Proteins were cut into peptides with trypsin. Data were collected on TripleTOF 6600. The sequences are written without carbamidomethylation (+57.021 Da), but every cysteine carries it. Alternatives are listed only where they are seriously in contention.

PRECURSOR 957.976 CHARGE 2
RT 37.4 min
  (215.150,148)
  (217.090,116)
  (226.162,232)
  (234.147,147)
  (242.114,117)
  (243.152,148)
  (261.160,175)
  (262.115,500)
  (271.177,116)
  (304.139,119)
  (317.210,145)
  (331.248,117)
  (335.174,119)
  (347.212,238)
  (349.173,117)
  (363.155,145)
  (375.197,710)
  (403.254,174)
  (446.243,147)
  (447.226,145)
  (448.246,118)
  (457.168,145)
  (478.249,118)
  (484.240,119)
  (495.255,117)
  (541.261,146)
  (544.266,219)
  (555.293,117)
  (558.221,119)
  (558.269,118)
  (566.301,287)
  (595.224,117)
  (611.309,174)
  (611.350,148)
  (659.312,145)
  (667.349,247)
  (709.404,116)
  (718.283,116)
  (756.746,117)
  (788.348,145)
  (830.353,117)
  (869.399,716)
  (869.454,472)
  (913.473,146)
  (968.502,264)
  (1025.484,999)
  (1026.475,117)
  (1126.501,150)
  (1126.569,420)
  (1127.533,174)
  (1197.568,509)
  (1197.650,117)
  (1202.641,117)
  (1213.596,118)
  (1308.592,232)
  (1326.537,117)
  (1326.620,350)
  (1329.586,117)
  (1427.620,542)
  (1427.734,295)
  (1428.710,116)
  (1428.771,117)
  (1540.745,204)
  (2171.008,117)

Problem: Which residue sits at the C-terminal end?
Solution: Lysine, K.

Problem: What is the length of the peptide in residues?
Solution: The peptide has 19 residues.

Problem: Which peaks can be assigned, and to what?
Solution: y4 (495.255) | y5 +A (566.301) | y6 +T (667.349) | y8 +SD (869.399) | y9 +V (968.502) | y10 +G (1025.484) | y11 +T (1126.569) | y12 +A (1197.568) | y13 +E (1326.620) | y14 +T (1427.620) | y15 +I (1540.745) | b3 +GGF (262.115) | b4 +L (375.197) | y13-H2O (1308.592) | a4 (347.212) | int(FL) (261.160) | y10 13C (1026.475)

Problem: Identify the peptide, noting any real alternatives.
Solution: GGFLITEATGVSDTAQGYK, almost certain